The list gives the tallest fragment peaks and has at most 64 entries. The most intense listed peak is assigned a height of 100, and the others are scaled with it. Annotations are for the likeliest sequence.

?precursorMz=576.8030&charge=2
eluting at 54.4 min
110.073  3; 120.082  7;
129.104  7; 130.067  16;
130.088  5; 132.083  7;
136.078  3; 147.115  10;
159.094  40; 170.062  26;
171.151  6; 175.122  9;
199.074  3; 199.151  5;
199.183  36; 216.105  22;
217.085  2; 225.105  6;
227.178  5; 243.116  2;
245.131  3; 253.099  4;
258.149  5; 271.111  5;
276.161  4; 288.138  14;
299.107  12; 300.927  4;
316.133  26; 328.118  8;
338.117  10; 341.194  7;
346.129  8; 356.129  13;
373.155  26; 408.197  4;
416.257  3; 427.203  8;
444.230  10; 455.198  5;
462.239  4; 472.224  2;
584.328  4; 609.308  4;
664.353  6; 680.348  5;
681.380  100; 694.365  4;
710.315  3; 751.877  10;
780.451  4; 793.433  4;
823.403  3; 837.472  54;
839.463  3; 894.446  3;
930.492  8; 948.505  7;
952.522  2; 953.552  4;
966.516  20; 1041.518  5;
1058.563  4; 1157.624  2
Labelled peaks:
mz,ion
175.122,y1
584.328,y4
681.380,y5
341.194,y5(2+)
780.451,y6
837.472,y7
966.516,y8
316.133,b2
373.155,b3
472.224,b4
664.353,y5-NH3
948.505,y8-H2O
288.138,a2
444.230,a4
245.131,int. PF
408.197,int. PFY
120.082,imm. F
136.078,imm. Y
159.094,imm. W
Candidate: WEGVPFYVR, probability 0.99
PTMs: none | Share of listed intensity explained: 52% | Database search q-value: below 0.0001 | Observed mass: 1151.591 Da | Order not fixed by the main ion series: F6-V8
Probable co-eluting peptide: LIDTEVQHLAFWEK/3 at m/z 576.98, with y1 147.115, b2 227.178, y2 276.161, y3 462.239, y4 609.308, y5 680.348, y6 793.433, y7 930.492, y9 1157.624

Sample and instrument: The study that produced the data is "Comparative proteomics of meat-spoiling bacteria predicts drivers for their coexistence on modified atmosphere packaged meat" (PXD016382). Recorded for this sample: material: bacterial cells; medium: meat simulation medium; time: exponential growth phase. Enzyme: trypsin. Instrument: Q Exactive HF-X, HCD.